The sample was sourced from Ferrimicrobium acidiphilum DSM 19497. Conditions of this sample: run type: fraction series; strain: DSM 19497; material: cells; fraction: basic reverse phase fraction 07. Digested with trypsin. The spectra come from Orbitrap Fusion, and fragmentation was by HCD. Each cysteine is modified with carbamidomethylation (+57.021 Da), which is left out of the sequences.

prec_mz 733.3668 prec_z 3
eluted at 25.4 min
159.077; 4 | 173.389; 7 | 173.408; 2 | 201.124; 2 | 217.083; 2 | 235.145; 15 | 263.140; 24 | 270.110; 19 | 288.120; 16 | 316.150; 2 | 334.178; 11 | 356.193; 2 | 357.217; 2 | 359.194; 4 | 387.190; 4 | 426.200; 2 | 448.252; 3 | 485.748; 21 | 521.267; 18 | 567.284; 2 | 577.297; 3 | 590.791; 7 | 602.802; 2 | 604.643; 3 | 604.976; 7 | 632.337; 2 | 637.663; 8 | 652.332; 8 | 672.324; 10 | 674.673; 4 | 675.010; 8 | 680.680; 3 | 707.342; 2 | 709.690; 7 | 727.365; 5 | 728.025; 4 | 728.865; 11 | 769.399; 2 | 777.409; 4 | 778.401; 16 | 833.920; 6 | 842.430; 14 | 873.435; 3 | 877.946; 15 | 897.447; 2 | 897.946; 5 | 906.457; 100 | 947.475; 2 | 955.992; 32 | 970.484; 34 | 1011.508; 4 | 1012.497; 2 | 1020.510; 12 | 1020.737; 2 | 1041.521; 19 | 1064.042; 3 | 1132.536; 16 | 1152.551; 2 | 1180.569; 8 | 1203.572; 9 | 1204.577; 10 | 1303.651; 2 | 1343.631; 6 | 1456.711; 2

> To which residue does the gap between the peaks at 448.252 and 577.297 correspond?
The distance between the peaks is 129.045, which fits the residue mass of glutamate (E), 129.043.

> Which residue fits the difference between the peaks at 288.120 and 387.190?
The gap is 99.070, which matches valine (V), residue mass 99.068.

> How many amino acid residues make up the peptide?
Number of residues: 20.

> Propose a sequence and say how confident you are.
- ASEVGAQVLYHHESIEATTR, almost certain

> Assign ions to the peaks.
906.457 is y8; 955.992 is y17++; 270.110 is b3-H2O; 778.401 is y13++; 288.120 is b3; 877.946 is y15++; 842.430 is y14++; 1020.510 is y18++; 728.865 is y12++; 672.324 is y11++; 637.663 is y17+++; 1180.569 is y10; 709.690 is y19+++; 590.791 is y10++; 833.920 is y14-NH3++; 1343.631 is y11; 897.946 is y16-NH3++; 727.365 is precursor-H2O+++; 387.190 is b4; 359.194 is a4; 159.077 is b2; 1011.508 is y18-H2O++; 777.409 is y7; 577.297 is y5; 680.680 is y18+++; 1064.042 is y19++; 448.252 is y4; 897.447 is y16-H2O++; 217.083 is int. SE; 947.475 is y17-NH3++; 769.399 is y13-H2O++; 1012.497 is b19++; 201.124 is int. SI; 1456.711 is y12; 316.150 is int. SEV; 356.193 is int. VGAQ; 426.200 is b5-H2O